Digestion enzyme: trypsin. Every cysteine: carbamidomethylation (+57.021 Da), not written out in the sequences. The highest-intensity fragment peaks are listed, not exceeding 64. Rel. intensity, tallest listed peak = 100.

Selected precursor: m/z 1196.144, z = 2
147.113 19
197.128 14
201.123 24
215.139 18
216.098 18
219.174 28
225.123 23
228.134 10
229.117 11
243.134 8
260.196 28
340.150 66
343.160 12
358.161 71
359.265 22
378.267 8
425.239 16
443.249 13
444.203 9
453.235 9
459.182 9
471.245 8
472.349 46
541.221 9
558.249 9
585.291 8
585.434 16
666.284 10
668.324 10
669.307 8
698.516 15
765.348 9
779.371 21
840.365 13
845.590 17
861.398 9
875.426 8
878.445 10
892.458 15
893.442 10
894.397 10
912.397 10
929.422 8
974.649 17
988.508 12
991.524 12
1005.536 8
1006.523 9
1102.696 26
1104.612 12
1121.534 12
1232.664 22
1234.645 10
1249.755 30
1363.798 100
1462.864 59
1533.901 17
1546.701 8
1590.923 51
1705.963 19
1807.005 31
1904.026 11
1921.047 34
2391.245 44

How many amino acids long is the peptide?
Residue count: 21.

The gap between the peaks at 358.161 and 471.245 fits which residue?
The gap comes to 113.084. The residue that fits is leucine or isoleucine (L/I), residue mass 113.084.

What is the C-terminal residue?
Lysine [K].

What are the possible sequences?
ELDINTDGAVNFQEFLILVIK (almost certain)

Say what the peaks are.
1363.798 = y11, 358.161 = b3, 340.150 = b3-18, 1462.864 = y12, 1590.923 = y14, 472.349 = y4, 1921.047 = y17, 1807.005 = y16, 1249.755 = y10, 260.196 = y2, 1102.696 = y9, 201.123 = internal LD-28, 225.123 = b2-18, 359.265 = y3, 1705.963 = y15, 147.113 = y1, 216.098 = internal NT, 215.139 = a2, 845.590 = y7, 1533.901 = y13, 585.434 = y5, 698.516 = y6, 443.249 = a4, 343.160 = internal DIN, 229.117 = internal LD, 1904.026 = y17-17, 228.134 = internal IN, 668.324 = b6-18, 912.397 = b9-17, 453.235 = b4-18, 585.291 = b5, 1546.701 = b14, 471.245 = b4, 669.307 = b6-17, 243.134 = b2, 929.422 = b9

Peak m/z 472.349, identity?
m/z 472.349 is assigned as y4, that is, the last 4 residues (LVIK), charge 1+.

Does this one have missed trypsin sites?
No missed cleavages.

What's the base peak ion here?
That's y11 at m/z 1363.798, in other words the last 11 residues (NFQEFLILVIK), charge 1+.

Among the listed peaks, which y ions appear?
y1, y2, y3, y4, y5, y6, y7, y9, y10, y11, y12, y13, y14, y15, y16 and y17.